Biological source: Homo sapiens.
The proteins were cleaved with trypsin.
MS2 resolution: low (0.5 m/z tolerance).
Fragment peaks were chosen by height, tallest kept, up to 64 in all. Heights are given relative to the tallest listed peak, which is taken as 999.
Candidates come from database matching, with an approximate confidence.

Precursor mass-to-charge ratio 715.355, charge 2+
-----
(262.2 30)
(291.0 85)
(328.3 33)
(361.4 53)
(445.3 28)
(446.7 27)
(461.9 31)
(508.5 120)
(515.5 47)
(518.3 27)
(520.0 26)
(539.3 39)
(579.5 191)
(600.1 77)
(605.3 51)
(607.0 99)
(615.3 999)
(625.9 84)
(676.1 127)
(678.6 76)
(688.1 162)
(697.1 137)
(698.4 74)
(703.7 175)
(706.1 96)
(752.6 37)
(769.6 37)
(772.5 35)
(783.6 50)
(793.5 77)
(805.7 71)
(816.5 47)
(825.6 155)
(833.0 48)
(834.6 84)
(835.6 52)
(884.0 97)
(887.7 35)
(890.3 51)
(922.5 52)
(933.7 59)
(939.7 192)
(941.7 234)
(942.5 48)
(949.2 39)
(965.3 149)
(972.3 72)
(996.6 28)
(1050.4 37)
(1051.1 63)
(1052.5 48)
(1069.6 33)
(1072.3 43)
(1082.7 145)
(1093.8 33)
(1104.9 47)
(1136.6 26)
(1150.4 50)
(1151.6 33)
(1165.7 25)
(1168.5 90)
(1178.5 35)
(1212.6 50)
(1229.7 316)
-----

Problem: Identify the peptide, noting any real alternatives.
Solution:
* TVM(ox)E(me)NFVAFVDK (0.90)

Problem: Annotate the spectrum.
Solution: [(262.2, "y2"), (361.4, "y3"), (508.5, "y4"), (579.5, "y5"), (605.3, "b5"), (615.3, "y10^2"), (678.6, "y6"), (752.6, "b6"), (825.6, "y7"), (834.6, "b7-NH3"), (835.6, "b7-NH3+i"), (922.5, "b8"), (939.7, "y8"), (1069.6, "b9"), (1082.7, "y9"), (1229.7, "y10")]

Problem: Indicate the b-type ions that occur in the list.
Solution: b5, b6, b8 and b9.

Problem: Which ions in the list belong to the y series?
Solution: y2, y3, y4, y5, y6, y7, y8, y9 and y10.